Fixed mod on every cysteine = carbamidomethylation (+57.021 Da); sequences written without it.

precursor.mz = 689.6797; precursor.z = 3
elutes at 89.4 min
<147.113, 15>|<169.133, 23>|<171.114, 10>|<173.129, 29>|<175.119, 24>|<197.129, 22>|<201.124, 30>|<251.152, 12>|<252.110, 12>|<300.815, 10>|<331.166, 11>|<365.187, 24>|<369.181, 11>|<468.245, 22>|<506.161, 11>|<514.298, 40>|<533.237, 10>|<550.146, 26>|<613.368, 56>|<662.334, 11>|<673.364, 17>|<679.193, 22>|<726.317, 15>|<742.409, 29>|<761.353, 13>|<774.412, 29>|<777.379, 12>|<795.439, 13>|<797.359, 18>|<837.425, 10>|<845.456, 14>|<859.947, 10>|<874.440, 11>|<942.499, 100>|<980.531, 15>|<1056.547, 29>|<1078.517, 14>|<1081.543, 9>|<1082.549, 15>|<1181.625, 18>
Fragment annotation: 942.499 -> y9 | 1056.547 -> y10 | 774.412 -> y7 | 175.119 -> y1 | 673.364 -> y6 | 845.456 -> y8 | 761.353 -> b6 | 874.440 -> b7 | 331.166 -> b3 | 859.947 -> y15-18^2+ | 533.237 -> b4
Putative IDs:
* SDKW(ox)IDIHNPATNEVVGR 90%
Modified residues: oxidation on W4
Formula: C89H139N27O30
Calculated monoisotopic mass: 2066.0181 Da
Intensity explained: 33%
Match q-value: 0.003
Protein's organism: Rattus norvegicus
Observed mass: 2066.017 Da
Order taken from the database: S1-K3, I5-D6, N13-G17

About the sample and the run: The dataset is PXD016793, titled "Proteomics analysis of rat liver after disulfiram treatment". The sample is from Rattus norvegicus. Liver homogenized in sodium deoxycholate buffer, reduced/alkylated (TCEP, chloroacetamide), trypsin digested, SDB-RPS StageTip cleanup; nanoLC C18 120 min gradient, Q Exactive HF-X DDA top20 HCD positive mode; MaxQuant LFQ. Sample conditions: strain: Sprague-Dawley; material: liver; treatment: none (standard diet alone); dose: 0 mg/kg body weight; medium: standard diet; time: 12 weeks. The digestion used trypsin. MS/MS fragmentation: HCD.